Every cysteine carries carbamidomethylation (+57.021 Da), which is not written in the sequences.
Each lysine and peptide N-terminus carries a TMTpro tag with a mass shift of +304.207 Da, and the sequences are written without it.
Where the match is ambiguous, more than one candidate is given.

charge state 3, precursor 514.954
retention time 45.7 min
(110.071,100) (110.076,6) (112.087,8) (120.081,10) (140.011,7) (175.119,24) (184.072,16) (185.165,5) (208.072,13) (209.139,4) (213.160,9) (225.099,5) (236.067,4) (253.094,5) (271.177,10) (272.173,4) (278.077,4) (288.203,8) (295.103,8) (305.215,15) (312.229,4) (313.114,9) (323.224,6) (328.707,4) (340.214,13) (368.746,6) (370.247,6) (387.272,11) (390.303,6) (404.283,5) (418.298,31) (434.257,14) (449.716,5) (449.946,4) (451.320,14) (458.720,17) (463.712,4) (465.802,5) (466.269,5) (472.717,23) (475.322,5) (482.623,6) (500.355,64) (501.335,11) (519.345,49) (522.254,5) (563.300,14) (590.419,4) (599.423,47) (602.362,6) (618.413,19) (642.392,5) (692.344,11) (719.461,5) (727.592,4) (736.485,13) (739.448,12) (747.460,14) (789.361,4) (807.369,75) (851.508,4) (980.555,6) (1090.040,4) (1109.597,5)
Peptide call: EEEDHVLVLR (prob. 0.99)
Intensity explained: 60%
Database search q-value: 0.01
Protein match: Protein disulfide-isomerase (P4HB, P07237)
Species: Homo sapiens
Measured neutral mass: 1541.840 Da
Peak identities: 110.071 H immonium; 112.087 R-NH3 immonium; 175.119 y1; 185.165 internal VL-CO; 213.160 internal VL; 225.099 internal DH-CO; 253.094 internal DH; 271.177 y2-NH3; 288.203 y2; 305.215 intact tag; 312.229 internal VLV; 368.746 y6(2+); 370.247 y3-NH3; 387.272 y3; 434.257 b1; 463.712 b5-H2O(2+); 472.717 b5(2+); 500.355 y4; 522.254 b6(2+); 563.300 b2; 599.423 y5; 692.344 b3; 719.461 y6-NH3; 736.485 y6; 789.361 b4-H2O; 807.369 b4; 851.508 y7; 980.555 y8; 1109.597 y9

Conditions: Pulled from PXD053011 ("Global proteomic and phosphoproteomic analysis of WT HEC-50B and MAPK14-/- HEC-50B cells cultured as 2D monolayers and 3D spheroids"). In terms of species, the sample is from Homo sapiens. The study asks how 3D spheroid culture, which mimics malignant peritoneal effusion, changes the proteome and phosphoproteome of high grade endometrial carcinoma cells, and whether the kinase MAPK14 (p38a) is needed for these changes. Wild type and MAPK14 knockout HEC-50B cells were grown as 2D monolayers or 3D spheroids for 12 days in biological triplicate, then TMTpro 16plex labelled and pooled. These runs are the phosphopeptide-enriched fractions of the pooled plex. Recorded for this sample: strain: HEC-50B; material: cells; time: 12 days culture; extract: phosphopeptides (Fe-NTA enrichment); mixed conditions: wild type and MAPK14 knockout, 2D monolayer and 3D spheroid; fraction: 1. Digestion: trypsin. Data were collected with HCD fragmentation on Orbitrap Exploris 480.